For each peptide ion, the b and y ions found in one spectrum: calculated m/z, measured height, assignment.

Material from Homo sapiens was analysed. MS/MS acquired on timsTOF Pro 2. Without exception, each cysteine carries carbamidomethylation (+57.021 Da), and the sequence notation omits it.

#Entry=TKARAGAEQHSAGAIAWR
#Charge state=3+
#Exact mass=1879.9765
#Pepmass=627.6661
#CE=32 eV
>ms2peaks
273.16 : 484 y4++
372.71 : 408 y7++
545.32 : 422 y4
569.29 : 376 b11++
613.31 : 1000 y11++
616.36 : 206 y5
633.32 : 376 b13++
668.84 : 446 b14++
673.38 : 324 y6
744.42 : 206 y7
790.91 : 324 y15++
913.48 : 31 b9
1137.58 : 122 b11
$$$$

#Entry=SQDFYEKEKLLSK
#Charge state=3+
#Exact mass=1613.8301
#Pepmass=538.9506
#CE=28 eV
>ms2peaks
234.14 : 313 y2
331.12 : 637 b3
487.80 : 805 y8++
588.41 : 536 y5
642.86 : 648 y10++
700.38 : 1000 y11++
717.45 : 257 y6
845.55 : 369 y7
974.59 : 508 y8
1137.65 : 341 y9
$$$$

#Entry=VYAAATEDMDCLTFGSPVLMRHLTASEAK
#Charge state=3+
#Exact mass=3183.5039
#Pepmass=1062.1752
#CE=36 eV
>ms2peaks
334.18 : 1000 b3
405.21 : 683 b4
476.25 : 764 b5
577.30 : 878 b6
706.34 : 911 b7
821.37 : 569 b8
872.46 : 764 y16++
922.99 : 911 y17++
952.41 : 634 b9
1067.44 : 488 b10
1182.58 : 780 y21++
1227.47 : 228 b11
1240.09 : 732 y22++
1304.61 : 821 y23++
1340.55 : 406 b12
1390.66 : 358 y25++
1426.17 : 618 y26++
1452.80 : 528 y13
1645.69 : 455 b15
$$$$

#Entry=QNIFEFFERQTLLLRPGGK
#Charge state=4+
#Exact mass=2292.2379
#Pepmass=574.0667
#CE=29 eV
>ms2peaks
261.16 : 786 y3
358.21 : 359 y4
427.28 : 738 y8++
503.26 : 469 b4
514.31 : 76 y5
627.39 : 945 y6
632.30 : 255 b5
684.41 : 710 y12++
740.48 : 379 y7
757.94 : 1000 y13++
831.48 : 800 y14++
853.56 : 538 y8
896.00 : 766 y15++
969.53 : 552 y16++
$$$$